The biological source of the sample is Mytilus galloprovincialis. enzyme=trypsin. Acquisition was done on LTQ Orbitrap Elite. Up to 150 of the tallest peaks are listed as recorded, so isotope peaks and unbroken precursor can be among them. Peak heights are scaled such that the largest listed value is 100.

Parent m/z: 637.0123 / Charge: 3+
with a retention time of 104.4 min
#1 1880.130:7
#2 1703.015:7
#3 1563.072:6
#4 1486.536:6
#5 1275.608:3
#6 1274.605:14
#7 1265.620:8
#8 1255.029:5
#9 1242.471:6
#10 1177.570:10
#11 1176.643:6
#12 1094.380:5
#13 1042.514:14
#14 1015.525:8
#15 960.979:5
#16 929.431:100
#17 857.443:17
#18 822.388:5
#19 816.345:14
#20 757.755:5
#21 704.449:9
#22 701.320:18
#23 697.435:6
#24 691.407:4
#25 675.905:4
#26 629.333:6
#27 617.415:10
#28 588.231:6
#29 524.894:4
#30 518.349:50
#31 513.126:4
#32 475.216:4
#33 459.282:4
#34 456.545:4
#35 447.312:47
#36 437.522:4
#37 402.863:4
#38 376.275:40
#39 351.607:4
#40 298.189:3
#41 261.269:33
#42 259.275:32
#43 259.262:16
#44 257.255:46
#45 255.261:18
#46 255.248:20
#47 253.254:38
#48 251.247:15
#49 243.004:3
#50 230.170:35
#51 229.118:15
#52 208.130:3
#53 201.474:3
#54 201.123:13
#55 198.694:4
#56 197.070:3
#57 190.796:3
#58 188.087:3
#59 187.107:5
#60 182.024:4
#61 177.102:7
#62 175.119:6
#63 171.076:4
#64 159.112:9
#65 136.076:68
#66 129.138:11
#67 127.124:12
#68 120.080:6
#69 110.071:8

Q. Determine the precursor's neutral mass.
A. 1908.015 Da, obtained as 3 × (m/z − 1.00728).

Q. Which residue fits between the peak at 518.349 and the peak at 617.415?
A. The distance between the peaks is 99.066, which fits the residue mass of valine (V), 99.068.

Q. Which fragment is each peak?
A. 376.28 y_1 +K[TMT6plex], 447.31 y_2 +A, 518.35 y_3 +A, 617.42 y_4 +V, 704.45 y_5 +S, 229.12 b_2 +ID, 929.43 b_8, 1042.51 b_9 +I, 1274.61 b_11-H2O, 201.12 a_2, 159.11 int. SV-CO, 187.11 int. SV, 136.08 imm. Y, 230.17 tag ion, 127.12 reporter ion, 129.14 reporter ion, 1275.61 b_11-H2O 13C

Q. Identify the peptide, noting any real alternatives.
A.
  IDLSNRDDIYSVAAK[TMT6plex] - 99%

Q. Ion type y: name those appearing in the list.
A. y1, y2, y3, y4 and y5.